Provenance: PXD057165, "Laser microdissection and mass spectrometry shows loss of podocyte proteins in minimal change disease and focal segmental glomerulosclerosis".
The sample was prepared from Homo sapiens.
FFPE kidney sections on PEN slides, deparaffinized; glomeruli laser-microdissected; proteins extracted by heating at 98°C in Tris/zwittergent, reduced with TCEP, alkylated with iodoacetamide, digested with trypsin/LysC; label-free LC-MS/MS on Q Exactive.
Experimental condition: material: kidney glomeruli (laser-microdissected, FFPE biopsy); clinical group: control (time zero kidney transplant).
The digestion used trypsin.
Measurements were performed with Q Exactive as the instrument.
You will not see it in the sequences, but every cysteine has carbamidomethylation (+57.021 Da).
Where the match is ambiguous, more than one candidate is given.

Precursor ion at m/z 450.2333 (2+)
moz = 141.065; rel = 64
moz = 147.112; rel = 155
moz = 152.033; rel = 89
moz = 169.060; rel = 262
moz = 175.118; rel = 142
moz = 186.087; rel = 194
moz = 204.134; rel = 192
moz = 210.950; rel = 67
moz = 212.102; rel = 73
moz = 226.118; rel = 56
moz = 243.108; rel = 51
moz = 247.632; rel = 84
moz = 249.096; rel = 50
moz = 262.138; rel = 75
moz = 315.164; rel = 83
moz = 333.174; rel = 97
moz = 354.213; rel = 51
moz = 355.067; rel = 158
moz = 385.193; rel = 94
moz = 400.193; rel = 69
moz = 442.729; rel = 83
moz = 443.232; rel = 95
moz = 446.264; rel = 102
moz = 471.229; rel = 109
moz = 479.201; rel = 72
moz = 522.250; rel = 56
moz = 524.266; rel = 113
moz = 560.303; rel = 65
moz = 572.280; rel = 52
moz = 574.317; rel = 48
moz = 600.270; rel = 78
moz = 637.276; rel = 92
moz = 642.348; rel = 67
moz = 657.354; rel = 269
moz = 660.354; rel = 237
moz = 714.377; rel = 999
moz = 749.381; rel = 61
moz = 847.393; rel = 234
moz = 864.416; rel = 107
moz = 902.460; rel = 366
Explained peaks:
147.11 y1
204.13 y2
333.17 y3
446.26 y4
560.30 y5
657.35 y6
714.38 y7
186.09 b2
243.11 b3
315.16 y3-H2O
169.06 b2-NH3
212.10 int. PN
Rank 1: GQGPNLEGK - 99%
Chemical formula: C37H62N12O14 | Calculated monoisotopic mass: 898.4508 Da | Share of listed intensity explained: 47% | Backbone bonds with an ion: 7 of 8 | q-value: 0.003 | Cleavage: one end was not made by the enzyme | Order not shown by the fragments: G1-Q2